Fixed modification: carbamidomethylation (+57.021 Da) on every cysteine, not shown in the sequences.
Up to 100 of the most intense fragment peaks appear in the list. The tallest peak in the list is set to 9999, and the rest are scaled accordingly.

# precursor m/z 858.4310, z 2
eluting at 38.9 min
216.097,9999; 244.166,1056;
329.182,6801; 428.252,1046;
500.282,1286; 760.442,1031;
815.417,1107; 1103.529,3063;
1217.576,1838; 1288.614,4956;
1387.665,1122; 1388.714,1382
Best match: SQLVANGGSSSLDQQPK
Match confidence: 0.99
Elemental formula: C70H118N22O28
Monoisotopic mass: 1714.8486 Da
Error: -0.7 ppm
Bonds covered: 8 of 16
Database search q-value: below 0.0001
Organism: Solanum lycopersicum
Precursor neutral mass: 1714.847 Da
Order taken from the database: S1-Q2, G7-S10, S11-D13, P16-K17
Matched peaks: 216.097 = b2; 244.166 = y2; 329.182 = b3; 428.252 = b4; 500.282 = y4; 815.417 = y7; 1103.529 = y11; 1217.576 = y12; 1288.614 = y13; 1387.665 = y14

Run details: Material from Solanum lycopersicum was analysed. Proteins were proteolysed with trypsin. The peptides were measured on Q Exactive.